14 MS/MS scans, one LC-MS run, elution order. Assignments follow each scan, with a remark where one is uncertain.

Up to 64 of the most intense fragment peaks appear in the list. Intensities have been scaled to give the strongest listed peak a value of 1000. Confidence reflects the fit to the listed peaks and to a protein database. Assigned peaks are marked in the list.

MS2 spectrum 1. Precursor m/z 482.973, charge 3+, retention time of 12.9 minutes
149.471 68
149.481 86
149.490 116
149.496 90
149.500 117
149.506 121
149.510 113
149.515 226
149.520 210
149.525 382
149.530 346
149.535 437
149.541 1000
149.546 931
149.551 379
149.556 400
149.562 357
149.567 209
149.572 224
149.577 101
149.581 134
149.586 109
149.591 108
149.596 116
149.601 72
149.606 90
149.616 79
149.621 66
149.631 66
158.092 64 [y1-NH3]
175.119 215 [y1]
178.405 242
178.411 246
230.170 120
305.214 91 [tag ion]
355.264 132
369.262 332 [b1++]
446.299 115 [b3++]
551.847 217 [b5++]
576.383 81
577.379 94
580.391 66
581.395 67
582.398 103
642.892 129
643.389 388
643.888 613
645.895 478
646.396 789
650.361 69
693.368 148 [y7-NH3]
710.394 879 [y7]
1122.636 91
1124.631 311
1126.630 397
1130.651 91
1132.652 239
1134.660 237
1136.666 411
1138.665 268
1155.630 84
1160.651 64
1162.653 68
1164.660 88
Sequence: [TMTpro]-K[TMTpro]PGPNLGR
How sure: 90%
Competing matches: -
Share of listed intensity explained: 14%; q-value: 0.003; Protein's organism: Homo sapiens; Residues the ladder does not order: P2-G3, P4-N5, L6-G7

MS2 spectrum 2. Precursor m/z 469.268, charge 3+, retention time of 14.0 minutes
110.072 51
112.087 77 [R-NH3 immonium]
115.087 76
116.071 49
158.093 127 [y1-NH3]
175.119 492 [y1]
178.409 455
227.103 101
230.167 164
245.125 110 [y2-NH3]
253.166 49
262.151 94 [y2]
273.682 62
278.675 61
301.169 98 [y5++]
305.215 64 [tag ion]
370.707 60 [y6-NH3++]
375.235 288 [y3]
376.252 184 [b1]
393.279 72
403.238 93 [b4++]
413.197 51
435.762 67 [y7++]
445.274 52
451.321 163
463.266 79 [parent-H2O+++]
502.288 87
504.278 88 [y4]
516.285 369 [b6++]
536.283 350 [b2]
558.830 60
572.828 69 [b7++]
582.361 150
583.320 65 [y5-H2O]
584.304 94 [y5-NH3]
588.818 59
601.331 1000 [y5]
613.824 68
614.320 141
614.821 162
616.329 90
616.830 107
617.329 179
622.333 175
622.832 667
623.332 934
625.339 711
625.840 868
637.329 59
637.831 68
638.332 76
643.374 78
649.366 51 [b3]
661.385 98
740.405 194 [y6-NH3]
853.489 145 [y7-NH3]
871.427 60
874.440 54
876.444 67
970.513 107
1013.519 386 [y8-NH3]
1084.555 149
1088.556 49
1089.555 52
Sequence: [TMTpro]-AC[Carbamidomethyl]IRPEISR
How sure: 99%
Competing matches: -
Share of listed intensity explained: 41%; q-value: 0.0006; Protein's organism: Homo sapiens; Residues the ladder does not order: none

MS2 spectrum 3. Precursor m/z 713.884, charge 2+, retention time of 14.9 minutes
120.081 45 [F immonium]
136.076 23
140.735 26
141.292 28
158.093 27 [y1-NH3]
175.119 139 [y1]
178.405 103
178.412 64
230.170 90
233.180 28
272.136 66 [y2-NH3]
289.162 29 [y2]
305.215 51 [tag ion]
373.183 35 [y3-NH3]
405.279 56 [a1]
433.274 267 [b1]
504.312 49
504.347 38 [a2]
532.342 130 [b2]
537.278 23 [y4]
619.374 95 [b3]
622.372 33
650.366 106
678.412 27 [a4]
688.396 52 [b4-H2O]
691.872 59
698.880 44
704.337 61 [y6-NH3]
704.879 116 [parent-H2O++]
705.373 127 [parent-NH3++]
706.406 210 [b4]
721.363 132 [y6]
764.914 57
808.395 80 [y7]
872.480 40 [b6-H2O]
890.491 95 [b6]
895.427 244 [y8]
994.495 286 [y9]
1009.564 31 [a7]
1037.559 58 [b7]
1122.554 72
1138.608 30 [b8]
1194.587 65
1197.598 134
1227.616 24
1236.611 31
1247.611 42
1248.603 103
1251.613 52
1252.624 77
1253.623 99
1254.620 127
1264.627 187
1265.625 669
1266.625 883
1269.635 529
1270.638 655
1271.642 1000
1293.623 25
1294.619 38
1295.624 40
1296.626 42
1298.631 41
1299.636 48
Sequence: [TMTpro]-QVSSPSFTNR
How sure: 99%
Competing matches: -
Share of listed intensity explained: 31%; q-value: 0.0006; Protein's organism: Homo sapiens; Residues the ladder does not order: P5-S6

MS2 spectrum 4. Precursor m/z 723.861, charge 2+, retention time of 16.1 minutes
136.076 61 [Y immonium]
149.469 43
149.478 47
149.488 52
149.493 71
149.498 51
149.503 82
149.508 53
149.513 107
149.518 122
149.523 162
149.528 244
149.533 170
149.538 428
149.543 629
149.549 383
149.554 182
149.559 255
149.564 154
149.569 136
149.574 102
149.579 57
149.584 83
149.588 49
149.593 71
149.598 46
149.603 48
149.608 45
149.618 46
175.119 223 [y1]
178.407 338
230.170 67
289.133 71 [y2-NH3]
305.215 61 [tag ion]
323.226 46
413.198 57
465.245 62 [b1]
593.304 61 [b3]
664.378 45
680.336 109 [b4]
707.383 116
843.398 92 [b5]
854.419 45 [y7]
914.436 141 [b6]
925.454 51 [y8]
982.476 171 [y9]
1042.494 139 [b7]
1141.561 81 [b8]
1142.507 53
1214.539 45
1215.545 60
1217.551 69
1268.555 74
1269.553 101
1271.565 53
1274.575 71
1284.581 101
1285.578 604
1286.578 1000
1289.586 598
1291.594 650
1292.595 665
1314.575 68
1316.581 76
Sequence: [TMTpro]-C[Carbamidomethyl]GASYAQVMR
How sure: 90%
Competing matches: -
Share of listed intensity explained: 13%; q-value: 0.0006; Protein's organism: Homo sapiens; Residues the ladder does not order: none

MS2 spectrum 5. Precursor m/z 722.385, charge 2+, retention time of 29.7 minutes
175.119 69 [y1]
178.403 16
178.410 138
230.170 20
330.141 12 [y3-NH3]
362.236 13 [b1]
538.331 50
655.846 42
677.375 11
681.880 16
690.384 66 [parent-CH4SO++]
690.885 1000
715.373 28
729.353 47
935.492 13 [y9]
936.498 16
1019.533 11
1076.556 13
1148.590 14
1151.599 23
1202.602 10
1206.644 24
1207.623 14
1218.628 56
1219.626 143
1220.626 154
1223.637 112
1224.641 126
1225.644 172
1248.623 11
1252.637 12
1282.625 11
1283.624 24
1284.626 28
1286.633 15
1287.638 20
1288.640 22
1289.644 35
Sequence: [TMTpro]-GM[Oxidation]FLSVAAGDR
How sure: 90%
Competing matches: -
Share of listed intensity explained: 7%; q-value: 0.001; Protein's organism: Homo sapiens; Residues the ladder does not order: F3-D10

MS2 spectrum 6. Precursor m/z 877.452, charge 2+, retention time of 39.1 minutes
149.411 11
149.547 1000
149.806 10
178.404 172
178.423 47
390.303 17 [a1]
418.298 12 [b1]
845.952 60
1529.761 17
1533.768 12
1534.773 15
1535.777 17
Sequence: [TMTpro]-IM[Oxidation]DC[Carbamidomethyl]VGC[Carbamidomethyl]FK[TMTpro]
How sure: 60%
Competing matches: -

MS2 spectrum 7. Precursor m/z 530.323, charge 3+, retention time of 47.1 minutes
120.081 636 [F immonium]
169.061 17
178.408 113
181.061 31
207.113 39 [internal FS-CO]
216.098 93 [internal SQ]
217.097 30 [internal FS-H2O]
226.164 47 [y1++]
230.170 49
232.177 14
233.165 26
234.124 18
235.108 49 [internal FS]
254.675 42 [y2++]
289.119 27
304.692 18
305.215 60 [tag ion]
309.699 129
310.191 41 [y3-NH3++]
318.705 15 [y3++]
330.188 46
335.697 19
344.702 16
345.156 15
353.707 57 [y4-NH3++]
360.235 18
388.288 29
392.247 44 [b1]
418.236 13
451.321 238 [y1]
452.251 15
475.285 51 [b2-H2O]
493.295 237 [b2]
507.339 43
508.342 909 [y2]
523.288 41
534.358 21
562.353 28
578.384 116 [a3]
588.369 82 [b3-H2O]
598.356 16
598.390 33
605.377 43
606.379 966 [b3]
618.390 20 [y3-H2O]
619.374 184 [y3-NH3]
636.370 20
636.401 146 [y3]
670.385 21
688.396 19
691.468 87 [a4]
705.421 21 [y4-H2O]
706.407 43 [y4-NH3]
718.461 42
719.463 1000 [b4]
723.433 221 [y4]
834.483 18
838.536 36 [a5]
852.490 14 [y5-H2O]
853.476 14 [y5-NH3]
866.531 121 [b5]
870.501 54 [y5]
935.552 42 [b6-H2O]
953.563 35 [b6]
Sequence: [TMTpro]-STLLFSQGK[TMTpro]
How sure: 99%
Competing matches: -
Share of listed intensity explained: 86%; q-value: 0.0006; Protein's organism: Homo sapiens; Residues the ladder does not order: none

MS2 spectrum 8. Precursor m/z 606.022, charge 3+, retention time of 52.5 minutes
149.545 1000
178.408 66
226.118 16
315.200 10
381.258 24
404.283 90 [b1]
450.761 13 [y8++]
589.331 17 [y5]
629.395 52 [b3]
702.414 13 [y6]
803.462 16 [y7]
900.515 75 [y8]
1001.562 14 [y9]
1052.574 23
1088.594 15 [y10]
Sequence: [TMTpro]-VPQVSTPTLVEVSR
How sure: 99%
Competing matches: -
Share of listed intensity explained: 21%; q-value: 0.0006; Residues the ladder does not order: P2-Q3, V10-R14

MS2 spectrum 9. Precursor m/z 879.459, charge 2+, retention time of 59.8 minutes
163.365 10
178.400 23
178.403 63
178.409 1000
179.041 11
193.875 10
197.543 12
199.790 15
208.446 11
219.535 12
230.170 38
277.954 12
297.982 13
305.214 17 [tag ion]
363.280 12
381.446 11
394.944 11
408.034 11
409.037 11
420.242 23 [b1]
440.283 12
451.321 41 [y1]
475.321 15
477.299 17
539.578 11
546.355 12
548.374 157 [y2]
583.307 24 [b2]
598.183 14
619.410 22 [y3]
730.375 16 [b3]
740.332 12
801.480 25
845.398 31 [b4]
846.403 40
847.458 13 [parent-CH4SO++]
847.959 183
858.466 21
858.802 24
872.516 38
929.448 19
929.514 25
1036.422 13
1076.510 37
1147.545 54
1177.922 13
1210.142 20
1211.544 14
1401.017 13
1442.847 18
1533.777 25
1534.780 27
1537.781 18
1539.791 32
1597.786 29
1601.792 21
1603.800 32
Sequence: [TMTpro]-DYFDM[Oxidation]FAPK[TMTpro]
How sure: 90%
Competing matches: -
Share of listed intensity explained: 14%; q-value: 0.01; Protein's organism: Homo sapiens; Residues the ladder does not order: M5-F6

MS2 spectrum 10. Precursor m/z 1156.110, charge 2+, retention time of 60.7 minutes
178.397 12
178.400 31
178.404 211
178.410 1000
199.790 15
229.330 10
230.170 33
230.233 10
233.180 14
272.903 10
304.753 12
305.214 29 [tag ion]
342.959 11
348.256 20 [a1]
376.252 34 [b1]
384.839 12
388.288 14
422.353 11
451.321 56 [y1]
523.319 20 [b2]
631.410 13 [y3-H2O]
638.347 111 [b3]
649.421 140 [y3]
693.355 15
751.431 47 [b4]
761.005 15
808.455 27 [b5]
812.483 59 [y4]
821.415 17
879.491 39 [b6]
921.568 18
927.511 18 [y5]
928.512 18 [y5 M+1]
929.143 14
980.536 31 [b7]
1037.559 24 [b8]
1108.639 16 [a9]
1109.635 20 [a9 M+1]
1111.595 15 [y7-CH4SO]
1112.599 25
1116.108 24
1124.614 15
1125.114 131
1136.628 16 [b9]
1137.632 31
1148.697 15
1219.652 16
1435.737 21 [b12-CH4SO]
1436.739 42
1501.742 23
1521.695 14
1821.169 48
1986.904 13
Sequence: [TMTpro]-AFDLGATGVM[Oxidation]TDYPTK[TMTpro]
How sure: 99%
Competing matches: -
Share of listed intensity explained: 29%; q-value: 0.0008; Protein's organism: Homo sapiens; Residues the ladder does not order: M10-T11, P14-T15

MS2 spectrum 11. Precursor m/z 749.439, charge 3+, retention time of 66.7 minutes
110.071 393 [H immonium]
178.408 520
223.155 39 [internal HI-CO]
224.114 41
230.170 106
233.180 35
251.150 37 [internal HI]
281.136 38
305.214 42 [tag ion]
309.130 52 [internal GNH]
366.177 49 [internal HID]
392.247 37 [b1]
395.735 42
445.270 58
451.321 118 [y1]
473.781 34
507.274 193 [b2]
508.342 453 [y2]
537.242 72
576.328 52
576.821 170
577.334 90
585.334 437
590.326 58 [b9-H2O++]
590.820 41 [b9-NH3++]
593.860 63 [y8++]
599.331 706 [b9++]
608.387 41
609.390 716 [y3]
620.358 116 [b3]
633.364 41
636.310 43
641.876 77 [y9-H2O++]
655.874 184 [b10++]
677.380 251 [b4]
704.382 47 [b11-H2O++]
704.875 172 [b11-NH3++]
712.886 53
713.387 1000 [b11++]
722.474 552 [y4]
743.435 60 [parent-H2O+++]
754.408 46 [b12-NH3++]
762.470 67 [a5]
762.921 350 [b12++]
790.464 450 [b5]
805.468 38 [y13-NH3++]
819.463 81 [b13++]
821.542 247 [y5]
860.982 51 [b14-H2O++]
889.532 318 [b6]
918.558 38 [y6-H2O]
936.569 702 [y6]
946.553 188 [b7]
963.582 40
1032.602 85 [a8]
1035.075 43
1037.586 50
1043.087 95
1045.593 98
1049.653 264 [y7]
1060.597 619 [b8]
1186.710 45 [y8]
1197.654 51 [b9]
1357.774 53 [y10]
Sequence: [TMTpro]-SDIGLVGNHIDVLTGK[TMTpro]
How sure: 99%
Competing matches: -
Share of listed intensity explained: 81%; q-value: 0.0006; Protein's organism: Homo sapiens; Residues the ladder does not order: none

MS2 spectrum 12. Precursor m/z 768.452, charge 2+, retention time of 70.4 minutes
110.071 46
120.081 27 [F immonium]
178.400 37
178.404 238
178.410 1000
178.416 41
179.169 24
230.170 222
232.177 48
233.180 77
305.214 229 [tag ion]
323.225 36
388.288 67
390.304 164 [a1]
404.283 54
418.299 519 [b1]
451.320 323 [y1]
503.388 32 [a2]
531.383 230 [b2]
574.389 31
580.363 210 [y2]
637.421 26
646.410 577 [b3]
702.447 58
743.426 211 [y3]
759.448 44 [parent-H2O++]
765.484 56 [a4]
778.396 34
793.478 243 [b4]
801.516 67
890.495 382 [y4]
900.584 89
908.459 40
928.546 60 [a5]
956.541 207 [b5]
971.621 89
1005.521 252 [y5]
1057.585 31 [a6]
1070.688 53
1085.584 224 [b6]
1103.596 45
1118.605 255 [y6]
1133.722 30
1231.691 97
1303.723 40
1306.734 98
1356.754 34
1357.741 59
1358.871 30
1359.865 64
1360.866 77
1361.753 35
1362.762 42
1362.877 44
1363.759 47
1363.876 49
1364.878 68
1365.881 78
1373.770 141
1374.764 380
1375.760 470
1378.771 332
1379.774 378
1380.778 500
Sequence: [TMTpro]-LIDFYEK[TMTpro]
How sure: 85%
Competing matches: [TMTpro]-LLDFYEK[TMTpro] (5%); [TMTpro]-ILDFYEK[TMTpro] (5%)
The sequence fits with Ile and with Leu.
Share of listed intensity explained: 44%; Residues the ladder does not order: none

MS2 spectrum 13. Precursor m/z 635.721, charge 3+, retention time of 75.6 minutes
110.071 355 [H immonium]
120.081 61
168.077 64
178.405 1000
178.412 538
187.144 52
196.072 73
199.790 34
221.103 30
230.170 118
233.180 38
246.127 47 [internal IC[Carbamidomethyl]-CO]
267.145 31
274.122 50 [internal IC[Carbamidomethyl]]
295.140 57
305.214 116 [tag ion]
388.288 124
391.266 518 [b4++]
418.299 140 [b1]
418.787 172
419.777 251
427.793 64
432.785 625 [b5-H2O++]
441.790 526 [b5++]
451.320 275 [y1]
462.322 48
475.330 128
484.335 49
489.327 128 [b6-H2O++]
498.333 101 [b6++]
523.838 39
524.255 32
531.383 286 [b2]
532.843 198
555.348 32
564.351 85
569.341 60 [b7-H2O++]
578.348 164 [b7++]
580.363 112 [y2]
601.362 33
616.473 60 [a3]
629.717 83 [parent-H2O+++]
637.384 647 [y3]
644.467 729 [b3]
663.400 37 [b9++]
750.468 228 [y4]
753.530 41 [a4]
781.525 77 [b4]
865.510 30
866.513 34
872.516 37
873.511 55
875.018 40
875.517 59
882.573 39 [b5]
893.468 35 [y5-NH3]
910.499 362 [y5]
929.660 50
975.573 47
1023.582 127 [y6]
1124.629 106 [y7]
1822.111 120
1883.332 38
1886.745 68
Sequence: [TMTpro]-LLLHTIC[Carbamidomethyl]LGEK[TMTpro]
How sure: 99%
Competing matches: -
Share of listed intensity explained: 61%; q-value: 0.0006; Protein's organism: Homo sapiens; Residues the ladder does not order: none

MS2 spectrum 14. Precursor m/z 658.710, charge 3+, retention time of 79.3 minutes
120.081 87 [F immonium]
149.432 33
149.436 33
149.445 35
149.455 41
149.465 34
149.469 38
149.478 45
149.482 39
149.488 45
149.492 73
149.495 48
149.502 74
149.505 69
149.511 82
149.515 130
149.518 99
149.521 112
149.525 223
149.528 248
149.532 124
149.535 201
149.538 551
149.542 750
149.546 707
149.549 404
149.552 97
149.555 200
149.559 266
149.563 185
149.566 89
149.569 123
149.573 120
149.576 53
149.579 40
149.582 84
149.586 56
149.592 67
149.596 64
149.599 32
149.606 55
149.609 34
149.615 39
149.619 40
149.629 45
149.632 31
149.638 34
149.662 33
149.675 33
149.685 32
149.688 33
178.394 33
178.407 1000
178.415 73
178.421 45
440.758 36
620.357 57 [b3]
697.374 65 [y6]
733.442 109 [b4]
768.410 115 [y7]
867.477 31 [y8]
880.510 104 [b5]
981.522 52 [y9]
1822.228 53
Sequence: [TMTpro]-VESIFLNVAAVNTHR
How sure: 90%
Competing matches: -
Share of listed intensity explained: 8%; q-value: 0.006; Protein's organism: Homo sapiens; Residues the ladder does not order: V1-S3, A10-R15

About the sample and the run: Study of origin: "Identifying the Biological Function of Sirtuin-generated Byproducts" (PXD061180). The specimen is from Homo sapiens. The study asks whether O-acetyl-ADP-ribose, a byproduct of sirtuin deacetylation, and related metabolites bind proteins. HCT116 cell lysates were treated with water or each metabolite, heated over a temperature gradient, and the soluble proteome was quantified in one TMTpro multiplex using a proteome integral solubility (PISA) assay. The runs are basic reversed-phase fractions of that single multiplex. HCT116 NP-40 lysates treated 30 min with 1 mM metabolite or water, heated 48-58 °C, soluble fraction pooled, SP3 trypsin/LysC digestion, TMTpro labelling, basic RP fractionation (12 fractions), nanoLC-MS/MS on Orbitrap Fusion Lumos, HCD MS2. Recorded for this sample: strain: HCT116; material: cell lysate; extract: soluble fraction after 48-58 °C heat gradient; multiplexed treatments: water control, O-acetyl-ADP-ribose, ADP-ribose, nicotinamide, NAD, AMP (1 mM each). The proteins had been digested by trypsin. The peptide ions were fragmented by HCD; the mass spectrometer was Orbitrap Fusion Lumos.